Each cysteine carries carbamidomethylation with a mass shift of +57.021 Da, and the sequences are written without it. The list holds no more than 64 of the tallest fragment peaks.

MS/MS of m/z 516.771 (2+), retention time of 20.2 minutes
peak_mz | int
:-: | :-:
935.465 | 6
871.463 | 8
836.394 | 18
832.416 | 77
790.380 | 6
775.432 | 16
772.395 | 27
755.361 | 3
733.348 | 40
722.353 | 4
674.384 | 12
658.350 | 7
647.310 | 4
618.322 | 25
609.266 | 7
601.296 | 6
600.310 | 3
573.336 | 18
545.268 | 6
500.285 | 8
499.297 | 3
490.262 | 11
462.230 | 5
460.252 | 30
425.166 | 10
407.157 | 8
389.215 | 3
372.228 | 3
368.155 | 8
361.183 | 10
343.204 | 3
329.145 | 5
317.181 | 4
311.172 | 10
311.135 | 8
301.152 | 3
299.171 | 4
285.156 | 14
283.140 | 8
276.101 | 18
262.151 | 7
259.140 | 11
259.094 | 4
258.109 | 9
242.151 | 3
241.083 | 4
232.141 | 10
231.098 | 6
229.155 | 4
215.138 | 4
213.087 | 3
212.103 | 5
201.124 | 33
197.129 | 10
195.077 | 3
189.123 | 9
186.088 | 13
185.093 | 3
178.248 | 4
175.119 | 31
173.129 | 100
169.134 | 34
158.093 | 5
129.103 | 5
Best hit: TVVDQTVDR
Chance of being right: 0.99
PTMs: none
Formula: C42H73N13O17
Calculated monoisotopic mass: 1031.5247 Da
Share of listed intensity explained: 43%
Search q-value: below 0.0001
Observed mass: 1031.527 Da
Residues the ladder does not order: T1-V2, V7-D8
Labelled peaks: 175.119 (y1), 389.215 (y3), 490.262 (y4), 618.322 (y5), 733.348 (y6), 832.416 (y7), 201.124 (b2), 158.093 (y1-NH3), 600.310 (y5-H2O), 601.296 (y5-NH3), 301.152 (y5-NH3 2+), 173.129 (a2)
Probably co-isolated: EETTIVEGR [z=2] - 232.141 (y2), 259.094 (b2), 361.183 (y3), 460.252 (y4), 573.336 (y5), 674.384 (y6), 775.432 (y7)

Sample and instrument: In terms of species, the sample is from Moorella thermoacetica ATCC 39073. Sample details: strain: ATCC 39073. Cleavage enzyme: trypsin. The instrument was Orbitrap Fusion Lumos, and the fragmentation method was HCD.